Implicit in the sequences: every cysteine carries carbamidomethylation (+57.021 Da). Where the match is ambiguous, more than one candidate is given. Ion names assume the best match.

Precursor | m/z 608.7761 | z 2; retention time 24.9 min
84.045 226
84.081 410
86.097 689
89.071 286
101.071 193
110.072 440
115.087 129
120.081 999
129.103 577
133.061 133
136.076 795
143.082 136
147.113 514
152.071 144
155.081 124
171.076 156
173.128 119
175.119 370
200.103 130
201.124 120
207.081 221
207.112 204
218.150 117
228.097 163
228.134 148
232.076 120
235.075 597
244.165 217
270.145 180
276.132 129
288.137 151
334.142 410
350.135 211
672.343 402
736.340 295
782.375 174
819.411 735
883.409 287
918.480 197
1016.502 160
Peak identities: Imm-F at 120.08 | y7-CH4SO at 819.41 | b2 at 235.08 | b3 at 334.14 | y6-CH4SO at 672.34 | y1 at 175.12 | y6 at 736.34 | y7 at 883.41 | a2 at 207.08 | y8-CH4SO at 918.48 | b3-CH4SO at 270.15 | b2-CH4SO at 171.08
Shortlist:
* M[Oxidation]SVFSNNM[Oxidation]VR [0.90]
Modifications: oxidation on M1 and oxidation on M8; Monoisotopic mass: 1215.5376 Da; Explained intensity: 41%; Bonds covered: 4 of 9; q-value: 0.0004

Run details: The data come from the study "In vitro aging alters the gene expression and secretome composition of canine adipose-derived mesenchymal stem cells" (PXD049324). Sample from Canis lupus familiaris. Conditions of this sample: strain: adipose-derived mesenchymal stem cells; material: secretome (conditioned culture medium); health: healthy donor; medium: serum-free DMEM low glucose, 48 h; extract: TCA/deoxycholate protein precipitation, trypsin digest. Peptides were generated by digestion with trypsin. Instrument for these spectra: Q Exactive Plus.